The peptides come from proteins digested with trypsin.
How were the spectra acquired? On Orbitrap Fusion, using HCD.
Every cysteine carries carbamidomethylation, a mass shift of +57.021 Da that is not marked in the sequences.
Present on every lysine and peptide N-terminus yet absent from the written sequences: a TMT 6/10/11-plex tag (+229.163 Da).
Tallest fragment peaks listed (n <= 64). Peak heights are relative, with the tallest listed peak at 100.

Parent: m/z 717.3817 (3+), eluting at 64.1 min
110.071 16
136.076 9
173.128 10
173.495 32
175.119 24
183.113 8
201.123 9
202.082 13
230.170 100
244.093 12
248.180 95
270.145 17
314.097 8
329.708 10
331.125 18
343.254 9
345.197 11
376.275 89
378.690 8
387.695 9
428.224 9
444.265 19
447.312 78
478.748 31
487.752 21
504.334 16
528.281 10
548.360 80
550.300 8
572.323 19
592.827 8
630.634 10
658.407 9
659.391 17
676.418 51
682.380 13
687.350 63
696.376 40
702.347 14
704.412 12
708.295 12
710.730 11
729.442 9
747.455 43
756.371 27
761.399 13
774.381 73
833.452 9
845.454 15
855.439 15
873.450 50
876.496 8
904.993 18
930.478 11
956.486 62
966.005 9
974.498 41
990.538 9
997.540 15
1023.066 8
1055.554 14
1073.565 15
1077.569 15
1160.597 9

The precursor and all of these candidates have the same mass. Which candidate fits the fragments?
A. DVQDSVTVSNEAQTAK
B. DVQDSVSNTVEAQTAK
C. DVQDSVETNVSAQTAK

DVQDSVTVSNEAQTAK, option A.

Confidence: 99%
Assigned peaks:
m/z 173.128: int. VT-CO
m/z 183.113: int. VT-H2O
m/z 201.123: int. VT
m/z 202.082: int. SN
m/z 230.170: intact tag
m/z 244.093: int. QD
m/z 329.708: y4-H2O^2
m/z 331.125: int. QDS
m/z 345.197: b1
m/z 376.275: y1
m/z 444.265: b2
m/z 447.312: y2
m/z 548.360: y3
m/z 572.323: b3
m/z 658.407: y4-H2O
m/z 659.391: y4-NH3
m/z 676.418: y4
m/z 687.350: b4
m/z 729.442: y5-H2O
m/z 747.455: y5
m/z 756.371: b5-H2O
m/z 774.381: b5
m/z 845.454: a6
m/z 855.439: b6-H2O
m/z 873.450: b6
m/z 876.496: y6
m/z 956.486: b7-H2O
m/z 974.498: b7
m/z 990.538: y7
m/z 1055.554: b8-H2O
m/z 1073.565: b8
m/z 1077.569: y8
m/z 1160.597: b9